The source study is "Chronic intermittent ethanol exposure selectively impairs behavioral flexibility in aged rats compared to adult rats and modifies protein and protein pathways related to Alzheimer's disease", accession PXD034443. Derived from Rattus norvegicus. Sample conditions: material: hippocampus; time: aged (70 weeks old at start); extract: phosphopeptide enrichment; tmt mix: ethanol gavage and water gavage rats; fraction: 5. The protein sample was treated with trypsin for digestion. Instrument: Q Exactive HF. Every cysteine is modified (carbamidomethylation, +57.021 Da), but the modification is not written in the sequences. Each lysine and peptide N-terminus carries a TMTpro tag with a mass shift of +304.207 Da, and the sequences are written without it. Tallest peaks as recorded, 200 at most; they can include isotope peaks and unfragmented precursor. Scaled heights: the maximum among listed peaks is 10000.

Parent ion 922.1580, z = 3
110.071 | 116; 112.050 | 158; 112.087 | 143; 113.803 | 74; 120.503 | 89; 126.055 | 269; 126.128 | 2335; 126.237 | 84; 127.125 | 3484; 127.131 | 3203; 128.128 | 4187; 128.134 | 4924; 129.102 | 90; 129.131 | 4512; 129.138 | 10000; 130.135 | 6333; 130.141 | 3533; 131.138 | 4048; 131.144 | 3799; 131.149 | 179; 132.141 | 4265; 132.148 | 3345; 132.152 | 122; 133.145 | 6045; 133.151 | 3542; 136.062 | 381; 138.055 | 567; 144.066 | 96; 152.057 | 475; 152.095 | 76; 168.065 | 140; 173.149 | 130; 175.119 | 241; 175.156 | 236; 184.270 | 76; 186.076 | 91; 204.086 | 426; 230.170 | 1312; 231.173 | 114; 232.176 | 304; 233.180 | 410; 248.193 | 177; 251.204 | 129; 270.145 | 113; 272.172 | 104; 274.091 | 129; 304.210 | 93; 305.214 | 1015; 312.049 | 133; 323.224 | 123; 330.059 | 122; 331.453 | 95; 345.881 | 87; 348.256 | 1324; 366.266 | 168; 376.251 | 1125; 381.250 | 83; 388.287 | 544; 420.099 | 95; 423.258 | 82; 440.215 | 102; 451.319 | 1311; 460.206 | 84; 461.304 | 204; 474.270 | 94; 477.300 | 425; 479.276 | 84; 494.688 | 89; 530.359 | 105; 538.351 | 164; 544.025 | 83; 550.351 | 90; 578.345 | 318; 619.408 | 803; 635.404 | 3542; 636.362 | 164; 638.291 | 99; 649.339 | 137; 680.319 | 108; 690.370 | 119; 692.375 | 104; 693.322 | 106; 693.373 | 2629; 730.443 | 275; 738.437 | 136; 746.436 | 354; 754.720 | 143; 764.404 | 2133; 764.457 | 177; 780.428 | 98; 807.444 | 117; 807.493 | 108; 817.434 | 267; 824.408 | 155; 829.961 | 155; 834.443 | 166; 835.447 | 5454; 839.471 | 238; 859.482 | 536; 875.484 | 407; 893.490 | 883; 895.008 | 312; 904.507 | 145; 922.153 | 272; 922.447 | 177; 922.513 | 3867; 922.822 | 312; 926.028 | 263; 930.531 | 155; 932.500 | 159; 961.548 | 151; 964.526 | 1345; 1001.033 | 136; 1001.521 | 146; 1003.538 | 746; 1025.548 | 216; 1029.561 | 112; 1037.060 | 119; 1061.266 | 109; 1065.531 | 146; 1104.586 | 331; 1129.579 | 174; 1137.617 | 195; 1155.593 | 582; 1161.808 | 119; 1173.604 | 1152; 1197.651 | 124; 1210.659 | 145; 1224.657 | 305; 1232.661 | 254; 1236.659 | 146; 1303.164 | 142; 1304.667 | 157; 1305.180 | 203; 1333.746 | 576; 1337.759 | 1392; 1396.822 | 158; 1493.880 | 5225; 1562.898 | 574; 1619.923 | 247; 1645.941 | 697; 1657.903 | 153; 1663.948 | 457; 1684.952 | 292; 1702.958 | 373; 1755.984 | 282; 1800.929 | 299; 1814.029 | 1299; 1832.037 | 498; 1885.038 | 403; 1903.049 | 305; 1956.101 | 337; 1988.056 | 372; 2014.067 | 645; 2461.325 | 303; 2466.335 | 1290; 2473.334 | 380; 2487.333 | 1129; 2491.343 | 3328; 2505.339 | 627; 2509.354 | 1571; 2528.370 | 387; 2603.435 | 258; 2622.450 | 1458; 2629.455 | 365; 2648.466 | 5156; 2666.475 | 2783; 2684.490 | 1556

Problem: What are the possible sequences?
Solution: ATTDAAPATS(+79.97)PKAEEPSK 0.99

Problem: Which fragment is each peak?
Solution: reporter at 129.138; reporter at 130.135; reporter at 133.145; b6 at 835.447; y8 at 1493.880; reporter at 128.134; reporter at 129.131; reporter at 132.141; reporter at 128.128; reporter at 131.138; reporter at 131.144; reporter at 133.151; y3 at 635.404; reporter at 130.141; reporter at 127.125; reporter at 132.148; reporter at 127.131; b4 at 693.373; reporter at 126.128; b5 at 764.404; y6 at 964.526; a1 at 348.256; y1 at 451.319; b10-H3PO4 at 1173.604; b1 at 376.251; whole tag at 305.214; y5 at 893.490; b8 at 1003.538; y9-H3PO4 at 1562.898; internal-PKAEE at 859.482; y12-H3PO4 at 1832.037; y10-H3PO4 at 1663.948; b2 at 477.300; y5-H2O at 875.484; b12-H3PO4 at 1702.958; y4-H2O at 746.436; b9 at 1104.586; b3 at 578.345; b14-H3PO4 at 1903.049; b12 at 1800.929; internal-PKAE at 730.443; precursor^3+ at 922.153; b6-H2O at 817.434; reporter at 131.149; y2 at 538.351; b7 at 932.500; y7 at 1396.822; b15^2+ at 1065.531; a7 at 904.507; y8-H2O^2+ at 738.437; y13^2+ at 1001.033; reporter at 132.152; internal-PAT at 270.145; internal-PK at 530.359; a3 at 550.351

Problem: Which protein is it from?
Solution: Neuromodulin (Gap43, P07936), residues 87 to 104.

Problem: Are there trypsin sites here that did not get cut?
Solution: Cleavage was missed after K12, for a total of 1.

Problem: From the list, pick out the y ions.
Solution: y1, y2, y3, y5, y6, y7, y8 and y13.